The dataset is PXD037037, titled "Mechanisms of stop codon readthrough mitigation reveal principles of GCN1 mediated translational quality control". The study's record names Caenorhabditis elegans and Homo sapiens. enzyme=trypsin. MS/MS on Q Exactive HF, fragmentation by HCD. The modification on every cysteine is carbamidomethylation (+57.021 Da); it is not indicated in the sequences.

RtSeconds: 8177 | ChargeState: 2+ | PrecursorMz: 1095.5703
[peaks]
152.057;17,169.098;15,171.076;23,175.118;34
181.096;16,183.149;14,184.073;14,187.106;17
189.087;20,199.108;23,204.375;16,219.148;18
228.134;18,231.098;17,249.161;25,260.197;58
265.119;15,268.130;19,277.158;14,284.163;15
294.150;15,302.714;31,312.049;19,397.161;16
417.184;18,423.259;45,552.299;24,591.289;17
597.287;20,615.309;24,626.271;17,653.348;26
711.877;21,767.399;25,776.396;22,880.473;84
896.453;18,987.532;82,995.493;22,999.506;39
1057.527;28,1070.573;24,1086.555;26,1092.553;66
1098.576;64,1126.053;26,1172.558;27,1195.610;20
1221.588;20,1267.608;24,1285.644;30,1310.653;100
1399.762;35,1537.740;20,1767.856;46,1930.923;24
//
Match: SEPTSLIDRVPN[Deamidated]GGITEYIK, 98%
Modified residues: deamidation on N12
Elemental formula: C96H156N24O34
Calculated monoisotopic mass: 2189.1216 Da
Error: +2.0 ppm
Bond coverage: 9 of 19
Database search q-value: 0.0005
Taxon: Caenorhabditis elegans
Order taken from the database: S1-E2, P3-R9, G13-I15, I19-K20
What each peak is: 260.197 y2, 423.259 y3, 552.299 y4, 653.348 y5, 880.473 y8, 995.493 y9, 1092.553 y10, 987.532 y18(2+), 999.506 b9, 1098.576 b10, 1195.610 b11, 1310.653 b12, 1767.856 b17, 1930.923 b18, 597.287 b6-H2O, 189.087 a2, 1070.573 a10, 1086.555 p-H2O(2+), 181.096 int. PT-H2O, 199.108 int. PT, 228.134 int. GGI, 231.098 int. TE